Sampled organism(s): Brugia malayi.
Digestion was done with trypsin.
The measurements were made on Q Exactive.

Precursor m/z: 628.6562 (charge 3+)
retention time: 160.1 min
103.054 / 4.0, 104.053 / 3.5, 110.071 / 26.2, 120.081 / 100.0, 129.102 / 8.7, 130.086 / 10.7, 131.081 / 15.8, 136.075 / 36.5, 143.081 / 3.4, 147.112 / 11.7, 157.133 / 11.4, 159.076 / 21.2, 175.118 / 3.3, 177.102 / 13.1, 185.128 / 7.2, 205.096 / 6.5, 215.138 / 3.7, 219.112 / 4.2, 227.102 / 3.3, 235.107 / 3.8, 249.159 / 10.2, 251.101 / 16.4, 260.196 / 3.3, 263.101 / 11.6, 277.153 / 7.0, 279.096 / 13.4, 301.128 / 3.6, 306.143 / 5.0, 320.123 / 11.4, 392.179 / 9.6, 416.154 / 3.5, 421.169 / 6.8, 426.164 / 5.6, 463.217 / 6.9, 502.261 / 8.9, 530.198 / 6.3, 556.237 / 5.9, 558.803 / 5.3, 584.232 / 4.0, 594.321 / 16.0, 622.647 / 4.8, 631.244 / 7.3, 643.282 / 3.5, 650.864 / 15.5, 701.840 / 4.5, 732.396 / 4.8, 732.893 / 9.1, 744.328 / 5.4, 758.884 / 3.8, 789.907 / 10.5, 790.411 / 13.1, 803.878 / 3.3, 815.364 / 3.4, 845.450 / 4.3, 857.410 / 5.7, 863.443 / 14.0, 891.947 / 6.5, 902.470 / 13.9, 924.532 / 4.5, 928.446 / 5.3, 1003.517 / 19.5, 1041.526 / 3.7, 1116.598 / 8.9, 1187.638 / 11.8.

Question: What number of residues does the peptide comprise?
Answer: Its length is 17 residues.

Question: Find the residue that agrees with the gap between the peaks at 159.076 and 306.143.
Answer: Gap of 147.067 observed, consistent with residue mass 147.068 for phenylalanine (F).

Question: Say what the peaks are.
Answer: y_1 at 147.11 | y_2 at 260.20 | y_7 at 845.45 | y_8 at 902.47 | y_9 at 1003.52 | y_9²⁺ at 502.26 | y_10 at 1116.60 | y_10²⁺ at 558.80 | y_11 at 1187.64 | y_11²⁺ at 594.32 | y_12²⁺ at 650.86 | y_13²⁺ at 732.40 | y_14²⁺ at 789.91 | y_15²⁺ at 863.44 | y_16²⁺ at 891.95 | b_2 at 159.08 | b_3 at 306.14 | b_4 at 421.17 | b_5 at 584.23 | y_1-H2O at 129.10 | y_1-NH3 at 130.09 | b_15-H2O²⁺ at 803.88 | a_2 at 131.08 | a_5 at 556.24 | precursor-H2O³⁺ at 622.65 | int(IA-CO) at 157.13 | int(GF-CO) at 177.10 | int(IA) at 185.13 | int(GF) at 205.10 | int(IT) at 215.14 | int(FD-CO) at 235.11 | int(YI-CO) at 249.16 | int(DY-CO) at 251.10 | int(FD) at 263.10 | int(YI) at 277.15 | int(DY) at 279.10 | int(HY) at 301.13 | int(GFD) at 320.12 | int(DYI) at 392.18 | int(HYD) at 416.15 | int(FDY) at 426.16 | int(DYIA) at 463.22 | imm H at 110.07 | imm F at 120.08 | imm Y at 136.08 | y_14²⁺ M+1 at 790.41

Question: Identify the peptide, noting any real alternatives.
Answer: TGFDYIAITGGHYDLIK - near certain

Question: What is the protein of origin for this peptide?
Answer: Oxidored_FMN domain-containing protein (Bm7866, A0A4E9ETA3), residues 273 to 289.